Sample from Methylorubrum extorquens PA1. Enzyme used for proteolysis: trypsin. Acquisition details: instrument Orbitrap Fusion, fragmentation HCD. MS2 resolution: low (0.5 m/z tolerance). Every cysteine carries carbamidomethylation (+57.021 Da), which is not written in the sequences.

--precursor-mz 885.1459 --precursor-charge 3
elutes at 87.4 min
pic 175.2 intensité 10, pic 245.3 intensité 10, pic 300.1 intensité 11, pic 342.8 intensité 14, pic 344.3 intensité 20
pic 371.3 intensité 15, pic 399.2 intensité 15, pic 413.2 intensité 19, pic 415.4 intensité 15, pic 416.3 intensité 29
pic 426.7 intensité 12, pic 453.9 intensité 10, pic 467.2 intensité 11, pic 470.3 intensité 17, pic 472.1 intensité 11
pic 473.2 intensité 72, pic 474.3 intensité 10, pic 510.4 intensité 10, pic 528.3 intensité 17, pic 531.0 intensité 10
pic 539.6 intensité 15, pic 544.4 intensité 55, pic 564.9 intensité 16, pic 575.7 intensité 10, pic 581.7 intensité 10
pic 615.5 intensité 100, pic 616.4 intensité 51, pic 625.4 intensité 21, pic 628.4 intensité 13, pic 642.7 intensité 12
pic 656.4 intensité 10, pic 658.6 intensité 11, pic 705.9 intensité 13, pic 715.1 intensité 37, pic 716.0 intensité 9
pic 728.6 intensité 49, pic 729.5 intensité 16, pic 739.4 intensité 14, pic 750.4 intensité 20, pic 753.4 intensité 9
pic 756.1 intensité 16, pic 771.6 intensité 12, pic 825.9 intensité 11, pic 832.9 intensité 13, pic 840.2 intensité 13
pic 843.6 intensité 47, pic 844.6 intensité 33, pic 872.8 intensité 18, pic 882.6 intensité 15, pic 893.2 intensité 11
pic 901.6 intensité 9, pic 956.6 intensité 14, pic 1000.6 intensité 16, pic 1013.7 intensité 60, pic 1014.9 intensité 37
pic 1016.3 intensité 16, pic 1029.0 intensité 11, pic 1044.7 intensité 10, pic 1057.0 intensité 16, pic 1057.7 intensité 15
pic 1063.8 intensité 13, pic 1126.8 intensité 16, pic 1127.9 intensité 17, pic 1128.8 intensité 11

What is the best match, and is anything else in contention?
- LATELGATMKPADEVLGLDIAAGQLR	secure, 99%

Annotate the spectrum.
- 615.5: y6
- 473.2: y4
- 1013.7: y10
- 544.4: y5
- 616.4: y6 iso1
- 728.6: y7
- 843.6: y8
- 715.1: b14++
- 1014.9: y10 iso1
- 844.6: y8 iso1
- 416.3: y3
- 528.3: b5
- 1126.8: y11
- 729.5: y7 iso1
- 415.4: b4
- 956.6: y9
- 739.4: b8-H2O
- 1063.8: y21++
- 474.3: y4 iso1
- 175.2: y1
- 510.4: b5-H2O
- 656.4: b7

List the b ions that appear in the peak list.
b4, b5, b7 and b14.

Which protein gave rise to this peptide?
Phytoene desaturase (Phytoene dehydrogenase) (ctrI, A0A2N9ANX6), residues 243 to 268 (shared; other genes: 1).

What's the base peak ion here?
That peak, m/z 615.5, is y6: the last 6 residues (AAGQLR), charge 1+.